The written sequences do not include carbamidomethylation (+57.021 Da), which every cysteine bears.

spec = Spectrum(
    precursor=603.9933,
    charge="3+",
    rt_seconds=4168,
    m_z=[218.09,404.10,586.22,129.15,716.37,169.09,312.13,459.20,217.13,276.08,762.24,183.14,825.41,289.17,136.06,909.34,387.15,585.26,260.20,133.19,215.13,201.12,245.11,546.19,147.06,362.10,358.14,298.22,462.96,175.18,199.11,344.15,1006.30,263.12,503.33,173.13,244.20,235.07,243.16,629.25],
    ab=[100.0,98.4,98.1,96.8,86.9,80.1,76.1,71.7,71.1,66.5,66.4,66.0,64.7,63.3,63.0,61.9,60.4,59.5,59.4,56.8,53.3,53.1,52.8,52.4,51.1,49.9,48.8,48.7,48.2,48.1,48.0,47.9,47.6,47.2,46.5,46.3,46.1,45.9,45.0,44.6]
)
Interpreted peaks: 175.18 = y1 +R, 459.20 = y5, 546.19 = y6 +S, 716.37 = y8 +LG, 243.16 = b2 +IE, 629.25 = b6, 825.41 = b8 +PV, 462.96 = b9++ +V, 762.24 = b17++, 215.13 = a2
Top hit: IEADEAPVVAVLGSGGGLR - very likely
Mods: none; Chemical formula: C78H132N22O27; Calculated monoisotopic mass: 1808.9632 Da; Explained intensity: 24%; Cleavages seen: 9 of 18; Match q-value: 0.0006; Protein match: Cytosolic phospholipase A2 gamma (PLA2G4C, Q9UP65); Position in protein: 36-54; Order not fixed by the main ion series: I1-E2, A3-A6, P7-V8, A10-V11, L12-G13

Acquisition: The material is from Homo sapiens. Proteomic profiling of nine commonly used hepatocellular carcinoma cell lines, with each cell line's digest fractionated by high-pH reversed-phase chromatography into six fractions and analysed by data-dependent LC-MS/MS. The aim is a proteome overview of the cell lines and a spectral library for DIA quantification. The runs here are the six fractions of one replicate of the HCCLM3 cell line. Experimental condition: run type: fraction series; strain: HCCLM3; material: cultured cells; health: hepatocellular carcinoma; medium: DMEM with 10% fetal bovine serum; extract: whole-cell lysate tryptic peptides, high-pH reversed-phase fractionated; fraction: 4. Protease: trypsin. Spectra were recorded on Q Exactive HF using HCD fragmentation. Fragment masses are of low resolution, good to about 0.5 m/z.